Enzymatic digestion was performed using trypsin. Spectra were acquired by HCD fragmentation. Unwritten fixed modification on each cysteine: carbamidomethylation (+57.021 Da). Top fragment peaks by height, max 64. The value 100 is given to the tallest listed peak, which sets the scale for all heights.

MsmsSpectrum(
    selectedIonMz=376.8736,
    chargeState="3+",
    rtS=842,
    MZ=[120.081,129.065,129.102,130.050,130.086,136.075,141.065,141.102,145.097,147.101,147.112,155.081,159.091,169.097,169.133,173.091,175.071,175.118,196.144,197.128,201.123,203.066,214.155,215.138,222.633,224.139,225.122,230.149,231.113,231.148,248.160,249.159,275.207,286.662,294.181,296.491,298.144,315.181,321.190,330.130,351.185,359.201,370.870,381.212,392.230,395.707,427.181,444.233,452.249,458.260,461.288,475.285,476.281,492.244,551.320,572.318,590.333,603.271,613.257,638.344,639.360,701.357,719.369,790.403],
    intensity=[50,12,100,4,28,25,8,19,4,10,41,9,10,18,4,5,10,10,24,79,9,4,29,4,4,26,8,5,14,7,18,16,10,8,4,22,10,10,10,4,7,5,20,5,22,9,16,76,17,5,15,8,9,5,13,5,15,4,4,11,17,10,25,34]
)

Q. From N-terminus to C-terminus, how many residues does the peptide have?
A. Peptide length = 9 residues.

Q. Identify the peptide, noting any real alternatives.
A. QLPAEEWKK, 99%

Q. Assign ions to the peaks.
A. 147.112 (y1 +K), 275.207 (y2 +K), 461.288 (y3 +W), 231.148 (y3^2+), 590.333 (y4 +E), 719.369 (y5 +E), 790.403 (y6 +A), 395.707 (y6^2+), 444.233 (y7^2+ +P), 296.491 (y7^3+), 129.102 (y1-18), 130.086 (y1-17), 222.633 (y3-17^2+), 572.318 (y4-18), 286.662 (y4-18^2+), 701.357 (y5-18), 351.185 (y5-18^2+), 224.139 (b2-18), 225.122 (b2-17), 321.190 (b3-18), 392.230 (b4-18), 214.155 (a2), 370.870 (parent-18^3+), 330.130 (AEE internal), 427.181 (PAEE internal), 613.257 (PAEEW internal), 159.091 (immonium W)